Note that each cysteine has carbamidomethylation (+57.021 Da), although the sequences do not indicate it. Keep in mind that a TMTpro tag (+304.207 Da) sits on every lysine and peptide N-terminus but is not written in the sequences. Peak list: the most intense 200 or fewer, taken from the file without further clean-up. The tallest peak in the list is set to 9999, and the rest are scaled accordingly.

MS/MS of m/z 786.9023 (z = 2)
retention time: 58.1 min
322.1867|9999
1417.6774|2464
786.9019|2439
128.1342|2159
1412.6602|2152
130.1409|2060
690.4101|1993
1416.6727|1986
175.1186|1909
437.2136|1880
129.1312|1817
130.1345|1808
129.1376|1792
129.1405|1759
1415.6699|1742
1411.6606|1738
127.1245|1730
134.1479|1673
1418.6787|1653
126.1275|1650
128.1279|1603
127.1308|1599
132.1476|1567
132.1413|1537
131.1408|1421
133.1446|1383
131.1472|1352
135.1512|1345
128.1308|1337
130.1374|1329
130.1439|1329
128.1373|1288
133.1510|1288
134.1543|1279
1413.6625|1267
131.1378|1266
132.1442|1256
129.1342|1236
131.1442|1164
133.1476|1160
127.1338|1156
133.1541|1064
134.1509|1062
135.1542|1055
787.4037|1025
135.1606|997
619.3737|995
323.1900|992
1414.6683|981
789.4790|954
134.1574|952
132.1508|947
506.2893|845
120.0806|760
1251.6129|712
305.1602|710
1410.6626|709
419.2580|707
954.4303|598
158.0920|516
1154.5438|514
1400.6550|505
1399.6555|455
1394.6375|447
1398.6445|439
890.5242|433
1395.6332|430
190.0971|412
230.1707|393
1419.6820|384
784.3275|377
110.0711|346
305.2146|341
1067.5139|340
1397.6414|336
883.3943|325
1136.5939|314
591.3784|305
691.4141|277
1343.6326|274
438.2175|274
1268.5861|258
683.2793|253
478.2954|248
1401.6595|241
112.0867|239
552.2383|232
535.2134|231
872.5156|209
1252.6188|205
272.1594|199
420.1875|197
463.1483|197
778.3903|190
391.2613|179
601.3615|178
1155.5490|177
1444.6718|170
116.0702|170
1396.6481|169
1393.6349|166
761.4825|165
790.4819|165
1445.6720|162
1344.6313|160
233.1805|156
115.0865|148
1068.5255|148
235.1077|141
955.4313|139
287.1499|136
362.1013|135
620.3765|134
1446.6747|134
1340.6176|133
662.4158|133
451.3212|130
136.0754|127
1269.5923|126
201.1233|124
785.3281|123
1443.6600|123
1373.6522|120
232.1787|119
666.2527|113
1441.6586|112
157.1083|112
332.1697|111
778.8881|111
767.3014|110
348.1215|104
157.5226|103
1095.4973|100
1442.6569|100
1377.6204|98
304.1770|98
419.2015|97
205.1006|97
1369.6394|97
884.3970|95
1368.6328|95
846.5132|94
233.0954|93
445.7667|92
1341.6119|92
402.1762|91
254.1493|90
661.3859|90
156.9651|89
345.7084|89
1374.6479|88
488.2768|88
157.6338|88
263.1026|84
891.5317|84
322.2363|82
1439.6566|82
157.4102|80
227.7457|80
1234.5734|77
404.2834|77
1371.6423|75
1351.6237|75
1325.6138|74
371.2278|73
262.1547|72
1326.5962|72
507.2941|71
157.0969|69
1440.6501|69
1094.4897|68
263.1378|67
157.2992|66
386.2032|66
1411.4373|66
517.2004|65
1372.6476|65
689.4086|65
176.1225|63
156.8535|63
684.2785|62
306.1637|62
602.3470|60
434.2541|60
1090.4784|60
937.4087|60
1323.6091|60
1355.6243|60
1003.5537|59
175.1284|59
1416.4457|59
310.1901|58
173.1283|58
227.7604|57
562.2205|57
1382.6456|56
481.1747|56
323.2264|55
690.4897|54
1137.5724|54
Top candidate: NSLAVTMDDFR
Match confidence: 0.99
Formula: C61[13C]7H110N16[15N]2O22S | Calculated mass: 1571.7938 Da | Precursor mass error: -2.4 ppm | Intensity explained: 77% | From protein: Transitional endoplasmic reticulum ATPase (VCP, P55072) | Taxon: Homo sapiens | Neutral mass: 1571.790 Da | Termini: one end was not made by the enzyme | Stretches of unproven order: none
Fragment ions: {"112.09": "immonium R-17", "120.08": "immonium F", "126.13": "reporter", "127.12": "reporter", "127.13": "reporter", "127.13": "reporter", "128.13": "reporter", "128.13": "reporter", "128.13": "reporter", "128.14": "reporter", "129.13": "reporter", "129.13": "reporter", "129.14": "reporter", "129.14": "reporter", "130.13": "reporter", "130.14": "reporter", "130.14": "reporter", "130.14": "reporter", "131.14": "reporter", "131.14": "reporter", "131.14": "reporter", "131.15": "reporter", "132.14": "reporter", "132.14": "reporter", "132.15": "reporter", "132.15": "reporter", "133.14": "reporter", "133.15": "reporter", "133.15": "reporter", "133.15": "reporter", "134.15": "reporter", "134.15": "reporter", "134.15": "reporter", "134.16": "reporter", "135.15": "reporter", "135.15": "reporter", "135.16": "reporter", "157.11": "y(1)-18", "158.09": "y(1)-17", "173.13": "internal SL-28", "175.12": "y(1)", "176.12": "y(1) M+1", "201.12": "internal SL", "205.10": "internal TM-28", "233.10": "internal TM", "235.11": "internal DF-28", "254.15": "internal SLA-18", "263.10": "internal DF", "272.16": "internal SLA", "304.18": "y(2)-18", "305.16": "y(2)-17", "305.21": "tag ion", "306.16": "y(2)-17 M+1", "322.19": "y(2)", "323.19": "y(2) M+1", "348.12": "internal TMD", "362.10": "internal MDD", "371.23": "internal SLAV", "391.26": "a(1)", "419.20": "y(3)-18", "419.26": "b(1)", "420.19": "y(3)-17", "437.21": "y(3)", "438.22": "y(3) M+1", "463.15": "internal TMDD", "478.30": "a(2)", "488.28": "b(2)-18", "506.29": "b(2)", "507.29": "b(2) M+1", "535.21": "y(4)-17", "552.24": "y(4)", "591.38": "a(3)", "601.36": "b(3)-18", "602.35": "b(3)-17", "619.37": "b(3)", "620.38": "b(3) M+1", "662.42": "a(4)", "666.25": "y(5)-17", "683.28": "y(5)", "684.28": "y(5) M+1", "690.41": "b(4)", "691.41": "b(4) M+1", "761.48": "a(5)", "767.30": "y(6)-17", "778.39": "prec-17^2+", "778.89": "prec-17^2+ M+1", "784.33": "y(6)", "785.33": "y(6) M+1", "786.90": "prec^2+", "787.40": "prec^2+ M+1", "789.48": "b(5)", "790.48": "b(5) M+1", "872.52": "b(6)-18", "883.39": "y(7)", "884.40": "y(7) M+1", "890.52": "b(6)", "891.53": "b(6) M+1", "937.41": "y(8)-17", "954.43": "y(8)", "955.43": "y(8) M+1", "1003.55": "b(7)-18", "1067.51": "y(9)", "1068.53": "y(9) M+1", "1136.59": "b(8)", "1154.54": "y(10)", "1155.55": "y(10) M+1", "1251.61": "b(9)", "1252.62": "b(9) M+1"}

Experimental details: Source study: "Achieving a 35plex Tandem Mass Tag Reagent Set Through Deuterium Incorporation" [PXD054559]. The sample was sourced from Homo sapiens. Conditions of this sample: material: cells. Digest: trypsin. Fragmentation technique: HCD.